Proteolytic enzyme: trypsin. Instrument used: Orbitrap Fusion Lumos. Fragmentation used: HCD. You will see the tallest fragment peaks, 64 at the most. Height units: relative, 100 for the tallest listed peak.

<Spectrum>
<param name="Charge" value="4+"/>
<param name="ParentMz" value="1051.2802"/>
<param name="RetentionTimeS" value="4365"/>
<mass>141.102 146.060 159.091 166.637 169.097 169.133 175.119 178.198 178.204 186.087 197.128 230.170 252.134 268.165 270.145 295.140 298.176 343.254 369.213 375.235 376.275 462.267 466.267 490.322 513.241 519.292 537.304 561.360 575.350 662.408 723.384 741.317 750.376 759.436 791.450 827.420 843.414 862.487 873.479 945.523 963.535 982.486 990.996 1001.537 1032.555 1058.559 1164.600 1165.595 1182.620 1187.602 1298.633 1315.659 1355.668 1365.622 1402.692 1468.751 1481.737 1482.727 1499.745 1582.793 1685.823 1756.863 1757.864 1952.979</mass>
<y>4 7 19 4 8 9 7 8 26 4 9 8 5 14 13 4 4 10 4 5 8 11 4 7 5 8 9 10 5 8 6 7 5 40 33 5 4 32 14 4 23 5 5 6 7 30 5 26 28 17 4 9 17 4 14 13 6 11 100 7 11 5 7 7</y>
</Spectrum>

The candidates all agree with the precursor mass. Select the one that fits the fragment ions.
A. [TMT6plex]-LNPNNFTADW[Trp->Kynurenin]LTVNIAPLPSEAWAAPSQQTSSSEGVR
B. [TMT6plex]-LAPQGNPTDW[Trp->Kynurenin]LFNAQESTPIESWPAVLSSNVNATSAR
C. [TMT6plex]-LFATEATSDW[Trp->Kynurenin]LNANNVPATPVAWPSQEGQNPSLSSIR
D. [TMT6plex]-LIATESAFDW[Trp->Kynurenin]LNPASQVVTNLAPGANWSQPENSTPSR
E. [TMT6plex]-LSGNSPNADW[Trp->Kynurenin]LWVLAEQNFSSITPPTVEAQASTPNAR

C, which is [TMT6plex]-LFATEATSDW[Trp->Kynurenin]LNANNVPATPVAWPSQEGQNPSLSSIR.

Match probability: 90%
Peak identities: 141.102 internal PA-CO | 159.091 Imm-W | 169.097 internal PA | 169.133 internal VP-CO | 175.119 y1 | 186.087 internal NA | 197.128 internal VP | 230.170 cleaved tag | 252.134 internal PAT-H2O | 268.165 internal VPA | 270.145 internal PAT | 298.176 internal TPV | 343.254 b1 | 369.213 internal VPAT | 375.235 y3 | 462.267 y4 | 466.267 internal PATPV | 490.322 b2 | 537.304 internal PATPVA | 561.360 b3 | 575.350 y5 | 662.408 b4 | 750.376 y14^2+ | 759.436 y7 | 791.450 b5 | 843.414 y15^2+ | 862.487 b6 | 873.479 y8 | 945.523 b7-H2O | 963.535 b7 | 1001.537 y9 | 1032.555 b8-H2O | 1058.559 y10 | 1165.595 b9 | 1187.602 y11 | 1298.633 y12-NH3 | 1315.659 y12 | 1355.668 b10 | 1402.692 y13 | 1468.751 b11 | 1481.737 y14-H2O | 1482.727 y14-NH3 | 1499.745 y14 | 1582.793 b12 | 1685.823 y15 | 1756.863 y16 | 1757.864 y16 M+1 | 1952.979 y18